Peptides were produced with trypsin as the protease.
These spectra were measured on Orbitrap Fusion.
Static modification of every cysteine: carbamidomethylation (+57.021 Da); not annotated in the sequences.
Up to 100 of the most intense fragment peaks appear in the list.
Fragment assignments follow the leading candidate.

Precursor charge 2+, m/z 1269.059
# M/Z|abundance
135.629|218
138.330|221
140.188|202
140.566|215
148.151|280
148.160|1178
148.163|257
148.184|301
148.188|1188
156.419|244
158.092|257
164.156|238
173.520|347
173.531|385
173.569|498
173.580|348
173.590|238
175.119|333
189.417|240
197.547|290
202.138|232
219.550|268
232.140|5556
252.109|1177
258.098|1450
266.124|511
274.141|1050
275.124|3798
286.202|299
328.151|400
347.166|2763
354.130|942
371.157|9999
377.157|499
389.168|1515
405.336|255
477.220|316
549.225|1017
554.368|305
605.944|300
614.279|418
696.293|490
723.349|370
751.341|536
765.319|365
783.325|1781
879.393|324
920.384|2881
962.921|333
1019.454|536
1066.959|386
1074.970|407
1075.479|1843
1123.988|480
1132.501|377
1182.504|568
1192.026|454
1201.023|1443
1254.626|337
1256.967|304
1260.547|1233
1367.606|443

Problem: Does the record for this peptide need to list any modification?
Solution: No, none to report.

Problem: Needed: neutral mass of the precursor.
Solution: First m/z − 1.00728, then × 2: 2536.103 Da.

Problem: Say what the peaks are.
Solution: 158.092 = y1-NH3, 175.119 = y1, 232.140 = y2, 252.109 = int(HN), 266.124 = int(QH), 275.124 = b2, 347.166 = y3, 371.157 = b3-H2O, 389.168 = b3, 477.220 = int(HNPQ), 549.225 = y5, 614.279 = b5, 696.293 = y6, 751.341 = b6, 765.319 = y7-H2O, 783.325 = y7, 879.393 = b7, 920.384 = y8, 1019.454 = y9, 1074.970 = y18²⁺, 1182.504 = y10, 1260.547 = precursor-NH3²⁺, 1367.606 = y12

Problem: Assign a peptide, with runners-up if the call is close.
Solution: HHNPQHQQYANYVHSFSDDGR
ID confidence: 0.99

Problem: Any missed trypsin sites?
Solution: None were missed.

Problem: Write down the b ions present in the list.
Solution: b2, b3, b5, b6 and b7.

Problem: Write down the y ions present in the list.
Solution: y1, y2, y3, y5, y6, y7, y8, y9, y10, y12 and y18.